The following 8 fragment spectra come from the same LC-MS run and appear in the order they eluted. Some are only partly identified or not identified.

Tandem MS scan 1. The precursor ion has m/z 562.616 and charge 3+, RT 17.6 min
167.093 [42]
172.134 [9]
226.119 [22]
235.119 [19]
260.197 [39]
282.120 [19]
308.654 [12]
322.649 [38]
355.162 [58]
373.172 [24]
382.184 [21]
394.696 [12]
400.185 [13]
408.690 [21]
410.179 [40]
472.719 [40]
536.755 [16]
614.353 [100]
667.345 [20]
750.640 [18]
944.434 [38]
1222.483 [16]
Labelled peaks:
226.119,QP internal
235.119,HP internal
260.197,y2
322.649,b6^2
355.162,PQE internal
373.172,b7^2
408.690,b8^2
472.719,b9^2
614.353,y5
667.345,y11^2
944.434,b9
Proposed peptide: GASHPH(cam)TAQQPQELK [50%]; alternatively (cam)-GASHPHTAQQPQELK [10%]; alternatively GASH(cam)PHTAQQPQELK [10%]

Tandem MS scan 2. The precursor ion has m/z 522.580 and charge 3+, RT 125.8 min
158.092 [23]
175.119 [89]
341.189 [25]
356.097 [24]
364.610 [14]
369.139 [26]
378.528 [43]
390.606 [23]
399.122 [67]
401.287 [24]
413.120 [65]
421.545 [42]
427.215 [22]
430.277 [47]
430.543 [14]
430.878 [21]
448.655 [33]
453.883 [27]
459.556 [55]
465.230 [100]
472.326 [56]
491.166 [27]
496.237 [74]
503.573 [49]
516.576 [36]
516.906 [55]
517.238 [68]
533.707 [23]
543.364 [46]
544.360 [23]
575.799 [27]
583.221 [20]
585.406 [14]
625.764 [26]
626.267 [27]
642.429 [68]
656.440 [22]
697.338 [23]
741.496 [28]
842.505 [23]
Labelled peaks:
158.092,y1-17
175.119,y1
401.287,y3
427.215,y11^3
465.230,y12^3
472.326,y4
503.573,y13^3
516.576,precursor-18^3
516.906,precursor-17^3
517.238,precursor-17^3 isotope
575.799,y10^2
585.406,y5
642.429,y6
697.338,y12^2
741.496,y7
Proposed peptide: GDNEEQNVGIALLR + a calcium ion in place of two protons (+37.947 Da) (site open) [90%]

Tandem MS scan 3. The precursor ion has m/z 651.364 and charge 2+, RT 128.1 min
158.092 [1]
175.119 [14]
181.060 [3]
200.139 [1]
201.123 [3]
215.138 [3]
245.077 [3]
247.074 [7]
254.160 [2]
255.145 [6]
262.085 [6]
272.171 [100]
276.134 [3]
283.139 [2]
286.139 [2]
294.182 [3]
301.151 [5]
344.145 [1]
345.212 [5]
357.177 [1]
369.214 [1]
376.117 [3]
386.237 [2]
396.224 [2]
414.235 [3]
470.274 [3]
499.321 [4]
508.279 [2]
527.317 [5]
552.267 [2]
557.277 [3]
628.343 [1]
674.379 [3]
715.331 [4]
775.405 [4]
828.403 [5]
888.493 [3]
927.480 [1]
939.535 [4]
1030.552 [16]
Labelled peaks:
158.092,y1-17
175.119,y1
254.160,y2-18
255.145,y2-17
272.171,y2
276.134,FQ internal
283.139,b3-18
286.139,GDL internal
301.151,b3
357.177,QID internal
386.237,a4
396.224,b4-18
414.235,b4
499.321,a5
527.317,b5
628.343,y5
674.379,b6
775.405,y6
888.493,y7
1030.552,b9
Proposed peptide: KGDLLFQIDPR [99%]
Share of listed intensity explained: 75%

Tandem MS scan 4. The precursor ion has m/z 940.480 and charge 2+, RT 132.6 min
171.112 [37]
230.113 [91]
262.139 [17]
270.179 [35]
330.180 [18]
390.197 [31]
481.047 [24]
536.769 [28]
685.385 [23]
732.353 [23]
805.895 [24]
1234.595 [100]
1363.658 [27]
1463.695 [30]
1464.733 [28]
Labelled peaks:
171.112,b2
230.113,TQ internal
262.139,y2
270.179,b3
390.197,y4
732.353,y16^2
805.895,y17^2
1234.595,y14
1463.695,y16
Proposed peptide: VAVFTQGPAAEAALAAGADK with a sodium ion in place of a proton (+21.982 Da) (unlocalised) [40%]

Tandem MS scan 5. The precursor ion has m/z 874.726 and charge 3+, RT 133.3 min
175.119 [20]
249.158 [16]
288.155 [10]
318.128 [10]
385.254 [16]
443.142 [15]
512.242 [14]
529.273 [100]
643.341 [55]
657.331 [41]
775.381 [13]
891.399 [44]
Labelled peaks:
175.119,y1
288.155,b3
443.142,PDDD internal
512.242,y5-17
529.273,y5
657.331,y7
891.399,y9
Proposed peptide: SLSMAVGSLPDDDEEIASM(ox)GAPGAER picked at isotope +1 [60%]

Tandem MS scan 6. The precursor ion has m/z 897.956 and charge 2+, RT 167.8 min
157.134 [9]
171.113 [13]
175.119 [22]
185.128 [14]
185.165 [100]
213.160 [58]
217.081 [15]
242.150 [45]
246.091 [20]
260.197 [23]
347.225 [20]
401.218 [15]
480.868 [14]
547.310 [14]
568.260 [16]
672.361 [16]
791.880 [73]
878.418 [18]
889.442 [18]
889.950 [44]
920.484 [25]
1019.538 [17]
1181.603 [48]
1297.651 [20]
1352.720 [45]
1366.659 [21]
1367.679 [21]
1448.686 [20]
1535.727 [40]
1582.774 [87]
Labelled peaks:
157.134,AL-28 internal
185.128,AL internal
185.165,a2
213.160,b2
217.081,SE internal
242.150,QL internal
260.197,y2
347.225,y3
547.310,y5
791.880,y14^2
878.418,b8
889.442,precursor-17^2
1181.603,y10
1366.659,y12
1448.686,b13
1535.727,b14
1582.774,y14
Proposed peptide: LVSENALEEQLAESLK + a sodium ion in place of a proton (+21.982 Da) (site open) [40%]

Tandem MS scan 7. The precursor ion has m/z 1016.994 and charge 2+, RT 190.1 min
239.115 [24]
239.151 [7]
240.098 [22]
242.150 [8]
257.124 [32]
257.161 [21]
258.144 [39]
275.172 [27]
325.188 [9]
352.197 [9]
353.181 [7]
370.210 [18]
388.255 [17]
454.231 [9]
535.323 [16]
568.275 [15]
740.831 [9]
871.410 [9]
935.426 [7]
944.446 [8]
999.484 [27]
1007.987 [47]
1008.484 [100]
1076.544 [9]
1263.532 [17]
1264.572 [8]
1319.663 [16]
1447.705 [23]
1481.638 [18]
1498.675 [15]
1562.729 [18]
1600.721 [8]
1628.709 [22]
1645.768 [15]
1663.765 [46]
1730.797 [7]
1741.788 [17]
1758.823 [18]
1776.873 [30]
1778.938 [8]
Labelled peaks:
239.115,b2-18
240.098,b2-17
242.150,QL internal
257.124,b2
257.161,y2-18
258.144,y2-17
275.172,y2
352.197,b3-18
353.181,b3-17
370.210,b3
388.255,y3
454.231,b4-17
535.323,y4
568.275,b5-18
944.446,y16-17^2
1007.987,precursor-18^2
1008.484,precursor-17^2
1076.544,y9
1263.532,b11-17
1447.705,y12
1481.638,b13-17
1498.675,b13
1562.729,y13
1628.709,b14-17
1645.768,b14
1663.765,y14
1741.788,b15-17
1758.823,b15
1776.873,y15
Proposed peptide: QQLTDEELTEAFAFLQK with a sodium ion in place of a proton (+21.982 Da) (unlocalised) [90%]

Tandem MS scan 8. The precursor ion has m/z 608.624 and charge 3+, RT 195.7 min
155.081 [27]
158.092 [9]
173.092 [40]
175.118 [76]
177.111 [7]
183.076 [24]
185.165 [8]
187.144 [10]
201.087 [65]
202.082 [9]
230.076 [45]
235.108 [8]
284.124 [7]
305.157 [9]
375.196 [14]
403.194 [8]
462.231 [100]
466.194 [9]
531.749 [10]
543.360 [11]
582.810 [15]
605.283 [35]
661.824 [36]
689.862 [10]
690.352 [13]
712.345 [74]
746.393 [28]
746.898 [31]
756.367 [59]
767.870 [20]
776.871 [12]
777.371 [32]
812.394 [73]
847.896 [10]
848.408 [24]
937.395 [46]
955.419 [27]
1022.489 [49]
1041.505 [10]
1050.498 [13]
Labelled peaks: none
Proposed peptide: not identified

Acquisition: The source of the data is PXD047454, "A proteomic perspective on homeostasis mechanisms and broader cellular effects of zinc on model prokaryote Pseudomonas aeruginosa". Biological source: Pseudomonas aeruginosa PAO1. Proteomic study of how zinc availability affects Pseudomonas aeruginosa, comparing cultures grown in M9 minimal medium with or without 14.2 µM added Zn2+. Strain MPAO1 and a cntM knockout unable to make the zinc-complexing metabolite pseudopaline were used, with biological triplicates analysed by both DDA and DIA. Experimental condition: material: cells; medium: M9 minimal medium; time: 16 h (mid-log phase). The proteins were cleaved with trypsin. The instrument used was Q Exactive.